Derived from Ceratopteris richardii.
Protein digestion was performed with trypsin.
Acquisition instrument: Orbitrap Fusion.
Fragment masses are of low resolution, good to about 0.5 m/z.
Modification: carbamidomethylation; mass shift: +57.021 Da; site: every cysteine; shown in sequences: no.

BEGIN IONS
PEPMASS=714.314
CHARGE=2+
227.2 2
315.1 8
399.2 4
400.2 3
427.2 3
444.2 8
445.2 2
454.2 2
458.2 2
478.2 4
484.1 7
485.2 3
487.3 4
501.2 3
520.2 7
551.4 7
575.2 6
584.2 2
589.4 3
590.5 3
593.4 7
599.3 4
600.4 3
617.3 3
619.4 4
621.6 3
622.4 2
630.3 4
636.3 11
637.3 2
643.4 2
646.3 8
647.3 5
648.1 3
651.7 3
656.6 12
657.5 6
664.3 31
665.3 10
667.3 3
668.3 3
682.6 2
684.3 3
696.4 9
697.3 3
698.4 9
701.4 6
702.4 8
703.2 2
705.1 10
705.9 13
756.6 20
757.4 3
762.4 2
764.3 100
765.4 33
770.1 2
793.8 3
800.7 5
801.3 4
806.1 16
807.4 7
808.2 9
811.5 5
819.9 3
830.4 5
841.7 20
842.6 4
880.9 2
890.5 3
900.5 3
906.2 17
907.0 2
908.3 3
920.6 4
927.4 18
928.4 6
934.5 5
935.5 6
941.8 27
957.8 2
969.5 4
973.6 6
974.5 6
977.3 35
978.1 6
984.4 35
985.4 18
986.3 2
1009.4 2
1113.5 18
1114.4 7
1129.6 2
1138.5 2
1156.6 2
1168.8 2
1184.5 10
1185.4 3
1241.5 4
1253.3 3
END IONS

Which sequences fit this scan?
WGAEGYPFTEDR (confidence 0.99)

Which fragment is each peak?
- b3, 315.1
- b4, 444.2
- b4 isotope, 445.2
- b5, 501.2
- y4, 520.2
- a6, 636.3
- b6-H2O, 646.3
- b6, 664.3
- b6 isotope, 665.3
- y5, 667.3
- parent-H2O++, 705.1
- y6, 764.3
- y6 isotope, 765.4
- b8-H2O, 890.5
- y7, 927.4
- y7 isotope, 928.4
- y8, 984.4
- y8 isotope, 985.4
- b9, 1009.4
- y9, 1113.5
- y9 isotope, 1114.4
- b10, 1138.5
- y10, 1184.5
- y10 isotope, 1185.4
- y11, 1241.5

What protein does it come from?
protein-disulfide reductase (KP509_32G016200, A0A8T2QR32), residues 161 to 172.

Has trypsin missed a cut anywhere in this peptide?
None present.

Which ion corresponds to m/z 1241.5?
The ion at m/z 1241.5 is y11, corresponding to the last 11 residues (GAEGYPFTEDR), charge 1+.

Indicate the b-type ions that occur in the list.
b3, b4, b5, b6, b9 and b10.